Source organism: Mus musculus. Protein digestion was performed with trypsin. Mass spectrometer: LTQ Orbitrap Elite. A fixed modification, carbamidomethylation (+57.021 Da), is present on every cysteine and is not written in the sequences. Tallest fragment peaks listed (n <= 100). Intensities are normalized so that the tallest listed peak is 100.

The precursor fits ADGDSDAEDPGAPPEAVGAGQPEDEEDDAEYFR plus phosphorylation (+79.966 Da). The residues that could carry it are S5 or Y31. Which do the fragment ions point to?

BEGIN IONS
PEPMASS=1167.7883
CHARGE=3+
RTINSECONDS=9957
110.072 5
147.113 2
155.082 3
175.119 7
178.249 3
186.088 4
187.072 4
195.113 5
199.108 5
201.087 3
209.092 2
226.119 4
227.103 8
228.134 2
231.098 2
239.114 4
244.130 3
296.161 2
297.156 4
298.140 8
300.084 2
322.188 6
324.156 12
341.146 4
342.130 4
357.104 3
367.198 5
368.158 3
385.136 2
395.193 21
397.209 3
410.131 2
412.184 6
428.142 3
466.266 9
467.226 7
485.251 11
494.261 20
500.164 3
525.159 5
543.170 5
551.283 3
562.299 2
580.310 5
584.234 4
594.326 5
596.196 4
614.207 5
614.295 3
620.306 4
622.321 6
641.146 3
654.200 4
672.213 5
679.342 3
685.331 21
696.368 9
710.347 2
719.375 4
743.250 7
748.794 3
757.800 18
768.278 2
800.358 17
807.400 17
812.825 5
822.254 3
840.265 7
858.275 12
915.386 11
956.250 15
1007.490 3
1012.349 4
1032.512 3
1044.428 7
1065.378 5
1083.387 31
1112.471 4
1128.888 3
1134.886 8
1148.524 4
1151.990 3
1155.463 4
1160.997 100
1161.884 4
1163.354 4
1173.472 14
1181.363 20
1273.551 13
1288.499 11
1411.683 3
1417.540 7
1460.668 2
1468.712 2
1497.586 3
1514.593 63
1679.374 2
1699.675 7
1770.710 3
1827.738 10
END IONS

With the modification at S5, the peptide reads ADGDS(ph)DAEDPGAPPEAVGAGQPEDEEDDAEYFR. Ion evidence (y5+ at 685.331, y21++ at 1160.997 and y12+ at 1514.593) fits S5, not Y31.

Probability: 99%
Assigned peaks: [(155.082, "internal-PG"), (175.119, "y1+"), (186.088, "internal-GQ"), (187.072, "b2+"), (195.113, "internal-PP"), (199.108, "internal-PE-CO"), (201.087, "internal-AE"), (209.092, "internal-PE-H2O"), (226.119, "internal-QP"), (227.103, "internal-PE"), (228.134, "internal-AVG"), (298.140, "internal-PEA"), (322.188, "y2+"), (324.156, "internal-PPE"), (341.146, "internal-DPGA"), (342.130, "internal-EDP"), (395.193, "internal-APPE"), (397.209, "internal-PEAV"), (412.184, "internal-GQPE"), (428.142, "b5-H3PO4+"), (485.251, "y3+"), (494.261, "internal-PPEAV"), (543.170, "b6-H3PO4+"), (551.283, "internal-PPEAVG"), (614.207, "b7-H3PO4+"), (614.295, "y4+"), (641.146, "b6+"), (685.331, "y5+"), (743.250, "b8-H3PO4+"), (748.794, "y12-H2O++"), (757.800, "y12++"), (800.358, "y6+"), (812.825, "y13-H2O++"), (858.275, "b9-H3PO4+"), (915.386, "y7+"), (956.250, "b9+"), (1012.349, "b11-H3PO4+"), (1044.428, "y8+"), (1083.387, "b12-H3PO4+"), (1112.471, "y20++"), (1151.990, "y21-H2O++"), (1155.463, "y9-H2O+"), (1160.997, "y21++"), (1163.354, "b12-H2O+"), (1173.472, "y9+"), (1181.363, "b12+"), (1273.551, "y24++"), (1288.499, "y10+"), (1417.540, "y11+"), (1514.593, "y12+"), (1699.675, "y14+"), (1770.710, "y15+"), (1827.738, "y16+")]